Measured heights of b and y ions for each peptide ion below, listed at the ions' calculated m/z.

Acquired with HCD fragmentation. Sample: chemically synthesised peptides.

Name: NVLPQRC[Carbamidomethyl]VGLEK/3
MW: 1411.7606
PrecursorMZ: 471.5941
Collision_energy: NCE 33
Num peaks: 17
147.11 18 y1
214.12 25 b2
276.16 10 y2
327.20 5 b3
389.24 2 y3
431.23 1 y7^2
446.26 7 y4
495.26 4 y8^2
543.79 100 y9^2
545.33 1 y5
569.31 1 b10^2
600.33 44 y10^2
649.87 2 y11^2
705.36 1 y6
861.46 2 y7
989.52 2 y8
1086.57 2 y9

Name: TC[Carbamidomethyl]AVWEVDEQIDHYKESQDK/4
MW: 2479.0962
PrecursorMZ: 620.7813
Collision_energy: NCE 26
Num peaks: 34
147.11 4 y1
262.09 12 b2
262.14 2 y2
333.12 16 b3
432.19 20 b4
449.22 2 y7^2
464.22 1 y11^3
477.23 4 y4
507.24 5 y12^3
517.75 5 y8^2
545.58 13 y13^3
575.26 7 y9^2
578.60 15 y14^3
606.27 6 y5
618.27 17 b5
621.62 2 y15^3
631.80 16 y10^2
683.64 15 y16^3
695.83 14 y11^2
716.67 4 y17^3
734.37 3 y6
740.35 8 y18^3
747.31 37 b6
760.35 26 y12^2
793.69 4 y19^3
817.87 100 y13^2
846.38 5 b7
867.40 41 y14^2
897.43 2 y7
931.92 15 y15^2
961.41 2 b8
1024.96 12 y16^2
1034.49 3 y8
1149.52 1 y9

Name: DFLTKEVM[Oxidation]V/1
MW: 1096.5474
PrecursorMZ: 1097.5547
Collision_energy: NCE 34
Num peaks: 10
263.10 100 b2
265.12 11 y2
364.19 10 y3
376.19 71 b3
477.23 63 b4
605.33 12 b5
621.33 21 y5
722.38 5 y6
734.37 78 b6
833.44 12 b7

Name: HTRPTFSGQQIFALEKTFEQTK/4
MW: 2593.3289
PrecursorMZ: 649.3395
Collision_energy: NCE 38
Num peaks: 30
147.11 39 y1
239.11 6 b2
248.16 17 y2
338.17 7 b9^3
370.70 5 b6^2
376.22 9 y3
395.21 6 b3
414.21 8 b7^2
441.24 4 y7^2
442.72 17 b8^2
505.26 9 y4
506.75 45 b9^2
570.78 100 b10^2
593.32 4 b5
627.32 39 b11^2
652.33 17 y5
671.36 5 y11^2
700.86 10 b12^2
736.38 13 b13^2
753.38 32 y6
827.42 6 b7
881.47 18 y7
884.44 10 b8
884.47 10 y15^2
1010.52 13 y8
1012.50 16 b9
1123.60 10 y9
1140.55 11 b10
1194.64 10 y10
1341.70 5 y11

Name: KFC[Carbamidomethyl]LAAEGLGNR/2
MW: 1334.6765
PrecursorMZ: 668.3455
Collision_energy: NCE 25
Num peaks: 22
175.12 7 y1
276.17 25 b2
289.16 2 y2
346.18 12 y3
346.18 12 b6^2
436.20 18 b3
459.27 3 y4
516.29 38 y5
530.76 10 y10^2
549.29 22 b4
604.30 13 y11^2
620.32 15 b5
645.33 25 y6
691.36 10 b6
716.37 46 y7
787.41 63 y8
820.40 10 b7
900.49 40 y9
990.51 7 b9
1060.52 100 y10
1161.57 4 b11
1207.59 56 y11

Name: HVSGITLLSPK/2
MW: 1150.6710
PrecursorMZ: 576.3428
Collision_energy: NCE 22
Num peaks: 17
147.11 1 y1
237.13 84 b2
244.17 14 y2
324.17 5 b3
331.20 8 y3
411.25 1 b8^2
444.28 2 y4
494.27 4 b5
507.81 1 y10^2
595.32 1 b6
658.41 3 y6
771.50 1 y7
821.49 6 b8
828.52 5 y8
908.52 11 b9
915.55 100 y9
1014.62 15 y10

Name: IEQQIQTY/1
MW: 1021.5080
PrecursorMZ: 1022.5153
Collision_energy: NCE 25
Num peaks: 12
182.08 3 y1
243.13 7 b2
283.13 3 y2
371.19 25 b3
411.19 10 y3
499.25 100 b4
524.27 6 y4
612.34 85 b5
652.33 7 y5
740.39 30 b6
780.39 9 y6
841.44 24 b7

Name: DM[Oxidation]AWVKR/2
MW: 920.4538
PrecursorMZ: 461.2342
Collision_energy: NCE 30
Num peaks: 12
175.12 50 y1
263.07 37 b2
294.68 6 y4^2
303.21 19 y2
330.20 14 y5^2
334.11 18 b3
402.28 48 y3
403.72 27 y6^2
520.19 4 b4
588.36 61 y4
619.25 1 b5
659.40 100 y5

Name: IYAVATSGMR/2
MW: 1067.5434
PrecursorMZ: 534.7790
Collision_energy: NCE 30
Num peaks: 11
175.12 7 y1
277.15 41 b2
348.19 27 b3
363.18 2 y3
447.26 3 b4
450.21 6 y4
551.26 20 y5
622.30 47 y6
721.37 37 y7
792.40 100 y8
955.47 21 y9

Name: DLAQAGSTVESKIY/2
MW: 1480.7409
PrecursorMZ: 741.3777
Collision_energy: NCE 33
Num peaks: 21
182.08 26 y1
229.12 100 b2
295.17 13 y2
300.16 42 b3
423.26 21 y3
428.21 19 b4
492.26 5 y9^2
499.25 19 b5
510.29 22 y4
556.27 5 b6
591.80 2 y11^2
639.33 17 y5
650.84 3 b13^2
738.40 6 y6
744.35 2 b8
839.45 6 y7
926.48 5 y8
983.50 21 y9
1054.54 21 y10
1182.60 5 y11
1253.64 3 y12

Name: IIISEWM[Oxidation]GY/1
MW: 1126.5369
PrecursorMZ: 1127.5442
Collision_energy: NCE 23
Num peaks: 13
227.18 4 b2
340.26 4 b3
386.14 18 y3
427.29 3 b4
556.33 24 b5
572.22 100 y4
701.26 18 y5
742.41 55 b6
788.29 73 y6
889.45 89 b7
901.38 51 y7
946.47 38 b8
1014.46 2 y8

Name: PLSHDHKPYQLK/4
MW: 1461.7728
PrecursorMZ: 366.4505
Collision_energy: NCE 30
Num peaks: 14
147.11 73 y1
218.12 19 b4^2
260.20 34 y2
275.63 33 b5^2
324.69 46 y5^2
408.21 21 b7^2
455.91 21 y11^3
457.27 42 y7^2
514.78 33 y8^2
550.26 20 b5
551.32 22 y4
583.31 17 y9^2
626.83 32 y10^2
648.37 100 y5

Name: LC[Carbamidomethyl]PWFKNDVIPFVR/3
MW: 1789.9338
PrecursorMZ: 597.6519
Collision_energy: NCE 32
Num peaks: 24
175.12 7 y1
259.66 15 y4^2
274.12 34 b2
274.19 3 y2
316.20 1 y5^2
421.26 5 y3
518.31 100 y4
531.25 2 b8^2
544.32 6 y9^2
557.25 1 b4
617.85 8 y10^2
631.39 22 y5
704.32 1 b5
710.89 9 y11^2
730.46 13 y6
759.42 64 y12^2
839.43 2 y13^2
845.49 10 y7
959.53 28 y8
1061.49 4 b8
1087.63 15 y9
1160.56 6 b9
1234.69 17 y10
1420.77 1 y11